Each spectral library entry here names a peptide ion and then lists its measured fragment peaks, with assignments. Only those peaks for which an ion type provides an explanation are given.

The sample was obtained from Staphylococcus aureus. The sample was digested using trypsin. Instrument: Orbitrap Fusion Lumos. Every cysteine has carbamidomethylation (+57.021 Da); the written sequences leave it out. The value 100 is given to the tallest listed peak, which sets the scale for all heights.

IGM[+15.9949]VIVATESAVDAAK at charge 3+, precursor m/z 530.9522
* [129.101, 5] y1-H2O
* [143.117, 4] a2
* [145.096, 3] y3²⁺
* [147.112, 6] y1
* [155.081, 4] internal-AT-H2O
* [159.076, 3] internal-SA
* [171.112, 6] b2
* [173.091, 3] internal-AT
* [185.164, 4] internal-VI-CO
* [203.102, 7] internal-TE-CO
* [205.063, 10] internal-GM[+15.9949]
* [213.087, 3] internal-TE-H2O
* [213.159, 5] internal-VI
* [218.149, 6] y2
* [219.115, 2] internal-M[+15.9949]V-CO
* [231.097, 7] internal-TE
* [247.110, 3] internal-M[+15.9949]V
* [254.149, 6] b3-CH4SO
* [286.139, 6] internal-AVD
* [289.186, 16] y3
* [304.132, 19] internal-GM[+15.9949]V
* [318.147, 17] b3
* [357.176, 3] internal-AVDA
* [360.194, 3] internal-M[+15.9949]VI
* [373.171, 2] internal-SAVD
* [389.221, 13] a4
* [404.213, 28] y4
* [417.216, 39] b4
* [466.303, 6] b5-CH4SO
* [503.283, 36] y5
* [565.371, 7] b6-CH4SO
* [574.319, 32] y6
* [629.368, 30] b6
* [636.409, 4] b7-CH4SO
* [643.342, 3] y7-H2O
* [661.351, 100] y7
* [672.410, 4] a7
* [700.406, 11] b7
* [772.383, 14] y8-H2O
* [783.444, 9] b8-H2O
* [790.394, 46] y8
* [873.428, 11] y9-H2O
* [891.442, 35] y9
* [944.467, 37] y10-H2O
* [962.479, 21] y10
* [1043.536, 36] y11-H2O
* [1061.547, 5] y11
* [1156.618, 9] y12-H2O
Posterior probability: 0.99

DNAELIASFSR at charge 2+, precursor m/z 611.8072
* [120.081, 7] immonium F
* [175.119, 10] y1
* [202.082, 5] a2
* [212.066, 4] b2-H2O
* [213.050, 5] b2-NH3
* [215.139, 4] internal-EL-CO
* [230.077, 48] b2
* [243.135, 4] internal-EL
* [245.125, 4] y2-NH3
* [283.104, 4] b3-H2O
* [284.089, 4] b3-NH3
* [301.115, 21] b3
* [314.171, 4] internal-AEL
* [409.221, 5] y3
* [413.131, 17] b4-NH3
* [430.157, 19] b4
* [496.252, 26] y4
* [526.217, 6] b5-NH3
* [543.243, 5] b5
* [550.264, 4] y5-NH3
* [567.289, 88] y5
* [680.373, 100] y6
* [793.457, 93] y7
* [904.488, 6] y8-H2O
* [922.499, 71] y8
* [993.537, 46] y9
Posterior probability: 0.99